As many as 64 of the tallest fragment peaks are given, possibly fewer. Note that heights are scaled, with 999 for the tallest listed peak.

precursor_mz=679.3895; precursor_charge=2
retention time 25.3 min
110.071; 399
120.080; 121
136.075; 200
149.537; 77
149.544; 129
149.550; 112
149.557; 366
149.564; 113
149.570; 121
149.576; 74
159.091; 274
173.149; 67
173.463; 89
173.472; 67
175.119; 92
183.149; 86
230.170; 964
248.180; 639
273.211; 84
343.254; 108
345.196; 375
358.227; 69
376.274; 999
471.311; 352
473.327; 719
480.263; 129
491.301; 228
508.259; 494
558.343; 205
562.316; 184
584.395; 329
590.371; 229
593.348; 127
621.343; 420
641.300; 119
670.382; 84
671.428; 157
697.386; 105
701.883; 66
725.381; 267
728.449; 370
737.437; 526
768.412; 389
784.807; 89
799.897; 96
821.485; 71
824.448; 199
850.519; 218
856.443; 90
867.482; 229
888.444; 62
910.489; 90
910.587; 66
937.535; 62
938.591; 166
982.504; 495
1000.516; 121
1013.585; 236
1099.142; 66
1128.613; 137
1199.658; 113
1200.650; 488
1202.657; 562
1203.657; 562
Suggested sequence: [TMT6plex]-DYIFVDK[TMT6plex] (prob. 99%)
Monoisotopic mass: 1356.7695 Da
Mass error: -3.7 ppm
Protein: non-specific serine/threonine protein kinase (CTHT_0070950, G0SFI5)
Protein's organism: Chaetomium thermophilum
Measured neutral mass: 1356.764 Da
Order taken from the database: none
Fragment annotation: 376.27 [y1]; 491.30 [y2]; 590.37 [y3]; 737.44 [y4]; 850.52 [y5]; 1013.59 [y6]; 345.20 [b1]; 508.26 [b2]; 621.34 [b3]; 768.41 [b4]; 867.48 [b5]; 982.50 [b6]; 480.26 [a2]; 593.35 [a3]; 670.38 [precursor-H2O^2]; 120.08 [immonium F]; 136.08 [immonium Y]; 230.17 [cleaved tag]

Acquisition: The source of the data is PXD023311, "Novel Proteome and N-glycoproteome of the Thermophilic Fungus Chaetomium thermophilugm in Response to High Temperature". The analysed material came from Thermochaetoides thermophila. Experimental condition: strain: CGMCC 3.17990; material: mycelium; medium: CCM medium; time: 3 days growth; temperature: 30, 50 and 55 °C mixed in one TMT set; fraction: 18. Proteolytic enzyme: trypsin. MS2 spectra: HCD, acquired on Q Exactive Plus.